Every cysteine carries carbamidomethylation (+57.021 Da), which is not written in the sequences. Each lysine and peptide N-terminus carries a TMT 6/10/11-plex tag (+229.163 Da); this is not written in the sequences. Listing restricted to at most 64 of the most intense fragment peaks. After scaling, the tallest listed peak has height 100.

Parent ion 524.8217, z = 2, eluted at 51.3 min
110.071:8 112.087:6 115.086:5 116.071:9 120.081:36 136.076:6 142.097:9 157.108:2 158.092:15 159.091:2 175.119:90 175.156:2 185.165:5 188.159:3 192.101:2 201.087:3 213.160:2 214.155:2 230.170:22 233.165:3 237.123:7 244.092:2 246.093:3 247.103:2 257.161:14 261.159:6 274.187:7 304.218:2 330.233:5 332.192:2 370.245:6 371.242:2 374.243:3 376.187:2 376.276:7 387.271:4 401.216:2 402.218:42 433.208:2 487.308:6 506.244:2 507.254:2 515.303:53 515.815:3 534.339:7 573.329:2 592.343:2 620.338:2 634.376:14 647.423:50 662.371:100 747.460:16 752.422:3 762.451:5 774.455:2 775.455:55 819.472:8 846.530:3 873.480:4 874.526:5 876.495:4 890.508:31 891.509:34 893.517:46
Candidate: GDIFLVR 99%
Formula: C46[13C]4H82N11[15N]O12; Calculated mass: 1047.6280 Da; Mass error: +0.8 ppm; Cleavages seen: 6 of 6; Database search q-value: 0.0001; Precursor neutral mass: 1047.629 Da
Matched peaks:
| m/z | ion |
|---|---|
| 112.087 | Imm-R-NH3 |
| 120.081 | Imm-F |
| 157.108 | y1-H2O |
| 158.092 | y1-NH3 |
| 175.119 | y1 |
| 185.165 | internal LV-CO |
| 213.160 | internal LV |
| 230.170 | whole tag |
| 233.165 | internal IF-CO |
| 257.161 | y2-NH3 |
| 261.159 | internal IF |
| 274.187 | y2 |
| 370.245 | y3-NH3 |
| 374.243 | internal IFL |
| 376.187 | internal DIF |
| 387.271 | y3 |
| 402.218 | b2 |
| 487.308 | a3 |
| 515.303 | b3 |
| 515.815 | prec-H2O²⁺ |
| 534.339 | y4 |
| 634.376 | a4 |
| 647.423 | y5 |
| 662.371 | b4 |
| 747.460 | a5 |
| 762.451 | y6 |
| 775.455 | b5 |
| 846.530 | a6 |
| 874.526 | b6 |

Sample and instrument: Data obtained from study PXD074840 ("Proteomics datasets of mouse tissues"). Origin (species): Mus musculus. The sample: strain: C57BL/6N; sex: male and female mixed in TMT set. Peptides were generated by digestion with trypsin. The instrument in this experiment was Orbitrap Exploris 240; ions were fragmented by HCD.